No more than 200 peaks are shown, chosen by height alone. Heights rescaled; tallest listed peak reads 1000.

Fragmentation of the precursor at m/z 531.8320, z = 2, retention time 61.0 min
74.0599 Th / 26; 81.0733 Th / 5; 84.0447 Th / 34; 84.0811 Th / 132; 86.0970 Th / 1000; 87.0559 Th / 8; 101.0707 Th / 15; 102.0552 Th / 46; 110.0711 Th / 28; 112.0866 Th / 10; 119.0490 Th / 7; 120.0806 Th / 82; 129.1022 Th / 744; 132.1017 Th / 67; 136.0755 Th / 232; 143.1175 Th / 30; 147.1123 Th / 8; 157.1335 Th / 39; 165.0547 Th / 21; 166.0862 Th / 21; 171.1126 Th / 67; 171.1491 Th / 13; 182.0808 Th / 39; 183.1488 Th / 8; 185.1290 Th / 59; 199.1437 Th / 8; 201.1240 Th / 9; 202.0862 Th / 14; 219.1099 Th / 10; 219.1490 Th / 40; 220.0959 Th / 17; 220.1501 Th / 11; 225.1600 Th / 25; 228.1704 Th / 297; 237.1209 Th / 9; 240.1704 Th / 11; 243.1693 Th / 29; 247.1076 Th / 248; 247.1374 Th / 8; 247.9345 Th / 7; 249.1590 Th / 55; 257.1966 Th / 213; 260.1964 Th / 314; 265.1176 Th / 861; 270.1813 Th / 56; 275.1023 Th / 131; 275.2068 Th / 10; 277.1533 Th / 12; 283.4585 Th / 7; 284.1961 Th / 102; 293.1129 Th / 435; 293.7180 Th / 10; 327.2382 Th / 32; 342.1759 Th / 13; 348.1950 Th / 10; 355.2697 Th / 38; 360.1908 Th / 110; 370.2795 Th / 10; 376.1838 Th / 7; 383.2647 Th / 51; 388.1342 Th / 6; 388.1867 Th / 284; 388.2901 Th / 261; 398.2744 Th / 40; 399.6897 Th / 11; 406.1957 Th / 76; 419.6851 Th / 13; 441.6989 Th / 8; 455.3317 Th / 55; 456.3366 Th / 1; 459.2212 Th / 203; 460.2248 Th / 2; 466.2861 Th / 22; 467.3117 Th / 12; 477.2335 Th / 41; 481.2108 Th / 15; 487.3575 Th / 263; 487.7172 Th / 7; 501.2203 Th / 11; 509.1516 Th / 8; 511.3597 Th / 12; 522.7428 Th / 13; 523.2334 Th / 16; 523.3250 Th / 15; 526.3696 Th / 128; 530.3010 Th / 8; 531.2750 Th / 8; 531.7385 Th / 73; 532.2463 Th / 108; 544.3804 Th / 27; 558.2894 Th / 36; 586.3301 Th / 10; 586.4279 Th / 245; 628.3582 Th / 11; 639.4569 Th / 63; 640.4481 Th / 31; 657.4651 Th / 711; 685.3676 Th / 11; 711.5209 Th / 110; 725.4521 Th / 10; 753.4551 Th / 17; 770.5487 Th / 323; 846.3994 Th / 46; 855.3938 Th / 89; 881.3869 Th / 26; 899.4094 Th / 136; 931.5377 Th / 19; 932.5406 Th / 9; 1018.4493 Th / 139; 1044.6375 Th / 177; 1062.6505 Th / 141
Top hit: EYIAVVKKL [99%]
Modifications: none | Calculated monoisotopic mass: 1061.6485 Da | Protein: Acyl-CoA-binding domain-containing protein 6 (ACBD6, Q9BR61) | Location: 113-121 | Taxon: Homo sapiens | Measured neutral mass: 1061.649 Da | Residues the ladder does not order: none
Annotation:
- immonium E-H2O, 84.04
- immonium K-NH3, 84.08
- immonium L/I, 86.10
- a1, 102.06
- y1, 132.10
- immonium Y, 136.08
- int. AV-CO, 143.12
- int. IA-CO, 157.13
- int. AV, 171.11
- int. VV-CO, 171.15
- int. IA, 185.13
- int. VV, 199.14
- int. VK, 228.17
- y2-NH3, 243.17
- int. YI-CO, 249.16
- int. KK, 257.20
- y2, 260.20
- a2, 265.12
- int. AVV, 270.18
- b2-H2O, 275.10
- int. YI, 277.15
- int. IAV, 284.20
- b2, 293.11
- y5 2+, 293.72
- int. VVK, 327.24
- y3-H2O, 370.28
- int. IAVV, 383.26
- b3-H2O, 388.19
- y3, 388.29
- int. AVVK, 398.27
- b3, 406.20
- int. VVKK, 455.33
- int. VVKK isotope, 456.34
- b4-H2O, 459.22
- b4-H2O isotope, 460.22
- b8 2+, 466.29
- y8 2+, 467.31
- b4, 477.23
- y4, 487.36
- b5-H2O, 558.29
- y5, 586.43
- y6, 657.47
- y7, 770.55
- prec, 1062.65

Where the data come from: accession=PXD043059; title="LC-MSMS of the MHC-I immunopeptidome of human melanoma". The biological source of the sample is Homo sapiens. Note that the peptides were measured with no protease digestion. MS/MS acquired on orbitrap.